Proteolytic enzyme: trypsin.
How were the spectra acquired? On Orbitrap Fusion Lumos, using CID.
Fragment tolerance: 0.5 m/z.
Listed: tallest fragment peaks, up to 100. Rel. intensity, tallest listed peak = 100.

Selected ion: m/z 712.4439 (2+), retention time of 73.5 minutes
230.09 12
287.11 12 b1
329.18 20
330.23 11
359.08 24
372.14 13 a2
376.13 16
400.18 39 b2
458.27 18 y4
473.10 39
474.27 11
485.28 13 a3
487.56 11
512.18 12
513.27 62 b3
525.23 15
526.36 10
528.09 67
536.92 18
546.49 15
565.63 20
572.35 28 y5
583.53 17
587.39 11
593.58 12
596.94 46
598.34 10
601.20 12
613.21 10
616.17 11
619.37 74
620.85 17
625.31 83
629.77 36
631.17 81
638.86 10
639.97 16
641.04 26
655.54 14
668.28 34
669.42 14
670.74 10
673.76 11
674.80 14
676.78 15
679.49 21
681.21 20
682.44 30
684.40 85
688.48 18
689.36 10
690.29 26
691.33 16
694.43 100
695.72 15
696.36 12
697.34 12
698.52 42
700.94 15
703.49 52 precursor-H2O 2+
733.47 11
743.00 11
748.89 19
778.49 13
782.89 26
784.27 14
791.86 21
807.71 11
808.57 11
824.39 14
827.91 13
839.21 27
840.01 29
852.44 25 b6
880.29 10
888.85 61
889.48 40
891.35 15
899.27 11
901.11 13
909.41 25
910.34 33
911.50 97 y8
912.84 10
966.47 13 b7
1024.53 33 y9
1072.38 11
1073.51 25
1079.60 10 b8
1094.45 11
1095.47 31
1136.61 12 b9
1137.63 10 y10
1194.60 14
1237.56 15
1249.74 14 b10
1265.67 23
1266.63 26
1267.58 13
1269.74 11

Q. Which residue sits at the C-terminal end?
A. The residue is arginine (R).

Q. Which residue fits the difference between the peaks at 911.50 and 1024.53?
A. The residue mass of leucine or isoleucine (L/I) is 113.08, which matches the gap of 113.03.

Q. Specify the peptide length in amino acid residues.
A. It contains 11 residues.

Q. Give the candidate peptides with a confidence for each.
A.
1) (tmt)-GIIPLENLGIR - 99%